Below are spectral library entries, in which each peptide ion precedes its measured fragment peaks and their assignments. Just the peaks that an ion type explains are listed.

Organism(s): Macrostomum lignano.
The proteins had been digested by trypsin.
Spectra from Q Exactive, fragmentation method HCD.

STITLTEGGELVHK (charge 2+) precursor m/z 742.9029
moz = 110.072 | rel = 41 | assignment = imm. H
moz = 129.102 | rel = 100 | assignment = y1-H2O
moz = 147.113 | rel = 40 | assignment = y1
moz = 189.087 | rel = 51 | assignment = b2
moz = 266.162 | rel = 26 | assignment = y2-H2O
moz = 284.160 | rel = 51 | assignment = b3-H2O
moz = 284.173 | rel = 36 | assignment = y2
moz = 385.208 | rel = 61 | assignment = b4-H2O
moz = 403.219 | rel = 29 | assignment = b4
moz = 739.411 | rel = 39 | assignment = y7
moz = 969.499 | rel = 56 | assignment = y9
moz = 1183.632 | rel = 25 | assignment = y11
Confidence: 0.99

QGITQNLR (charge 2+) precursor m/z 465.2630
moz = 101.072 | rel = 39 | assignment = a1
moz = 158.093 | rel = 15 | assignment = a2
moz = 168.077 | rel = 52 | assignment = b2-H2O
moz = 169.061 | rel = 11 | assignment = b2-NH3
moz = 175.119 | rel = 49 | assignment = y1
moz = 186.087 | rel = 21 | assignment = b2
moz = 282.145 | rel = 14 | assignment = b3-NH3
moz = 288.203 | rel = 14 | assignment = y2
moz = 383.192 | rel = 14 | assignment = b4-NH3
moz = 402.246 | rel = 39 | assignment = y3
moz = 456.257 | rel = 89 | assignment = p-H2O 2+
moz = 513.278 | rel = 18 | assignment = y4-NH3
moz = 530.305 | rel = 48 | assignment = y4
moz = 631.353 | rel = 100 | assignment = y5
moz = 744.437 | rel = 26 | assignment = y6
moz = 801.459 | rel = 24 | assignment = y7
Confidence: 0.99

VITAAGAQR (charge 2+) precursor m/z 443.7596
moz = 101.072 | rel = 15 | assignment = imm. Q
moz = 112.087 | rel = 11 | assignment = imm. R-NH3
moz = 158.092 | rel = 11 | assignment = y1-NH3
moz = 175.119 | rel = 69 | assignment = y1
moz = 185.165 | rel = 100 | assignment = a2
moz = 213.160 | rel = 28 | assignment = b2
moz = 226.119 | rel = 17 | assignment = internal-TAA-H2O
moz = 244.129 | rel = 13 | assignment = internal-TAA
moz = 431.236 | rel = 22 | assignment = y4
moz = 502.274 | rel = 35 | assignment = y5
moz = 573.311 | rel = 24 | assignment = y6
moz = 674.358 | rel = 99 | assignment = y7
Confidence: 0.99

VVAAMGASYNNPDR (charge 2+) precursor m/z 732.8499
moz = 104.053 | rel = 17 | assignment = imm. M
moz = 136.076 | rel = 8 | assignment = imm. Y
moz = 143.082 | rel = 5 | assignment = internal-AA
moz = 171.113 | rel = 9 | assignment = internal-VA
moz = 171.149 | rel = 83 | assignment = a2
moz = 175.119 | rel = 46 | assignment = y1
moz = 199.144 | rel = 80 | assignment = b2
moz = 242.150 | rel = 21 | assignment = internal-VAA
moz = 260.106 | rel = 8 | assignment = internal-AMG
moz = 270.181 | rel = 75 | assignment = b3
moz = 274.120 | rel = 15 | assignment = internal-AAM
moz = 313.223 | rel = 12 | assignment = a4
moz = 331.144 | rel = 6 | assignment = internal-AAMG
moz = 341.218 | rel = 33 | assignment = b4
moz = 370.172 | rel = 10 | assignment = y3-NH3
moz = 373.190 | rel = 12 | assignment = internal-VAAM
moz = 387.199 | rel = 26 | assignment = y3
moz = 484.216 | rel = 6 | assignment = y4-NH3
moz = 501.245 | rel = 12 | assignment = y4
moz = 615.285 | rel = 14 | assignment = y5
moz = 778.348 | rel = 17 | assignment = y6
moz = 865.381 | rel = 38 | assignment = y7
moz = 936.418 | rel = 21 | assignment = y8
moz = 993.439 | rel = 100 | assignment = y9
moz = 1124.479 | rel = 49 | assignment = y10
moz = 1195.516 | rel = 23 | assignment = y11
moz = 1266.553 | rel = 41 | assignment = y12
Confidence: 0.99

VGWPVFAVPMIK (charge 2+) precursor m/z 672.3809
moz = 120.081 | rel = 6 | assignment = imm. F
moz = 129.103 | rel = 7 | assignment = a2
moz = 130.086 | rel = 3 | assignment = y1-NH3
moz = 147.113 | rel = 6 | assignment = y1
moz = 157.097 | rel = 2 | assignment = b2
moz = 159.092 | rel = 100 | assignment = imm. W
moz = 169.134 | rel = 40 | assignment = internal-PV-CO
moz = 197.129 | rel = 19 | assignment = internal-PV
moz = 201.106 | rel = 4 | assignment = internal-PM-CO
moz = 216.114 | rel = 2 | assignment = internal-GW-CO
moz = 219.113 | rel = 2 | assignment = internal-FA
moz = 229.101 | rel = 10 | assignment = internal-PM
moz = 242.187 | rel = 2 | assignment = y2-H2O
moz = 244.108 | rel = 11 | assignment = internal-GW
moz = 260.197 | rel = 9 | assignment = y2
moz = 318.181 | rel = 3 | assignment = internal-VFA
moz = 342.185 | rel = 8 | assignment = internal-PMI
moz = 343.176 | rel = 4 | assignment = b3
moz = 344.197 | rel = 7 | assignment = internal-PVF
moz = 415.234 | rel = 16 | assignment = internal-PVFA
moz = 440.230 | rel = 2 | assignment = b4
moz = 488.291 | rel = 50 | assignment = y4
moz = 501.296 | rel = 4 | assignment = y9 2+
moz = 514.303 | rel = 7 | assignment = internal-PVFAV
moz = 587.359 | rel = 4 | assignment = y5
moz = 658.397 | rel = 5 | assignment = y6
moz = 805.465 | rel = 13 | assignment = y7
moz = 904.533 | rel = 3 | assignment = y8
moz = 1001.587 | rel = 5 | assignment = y9
Confidence: 0.99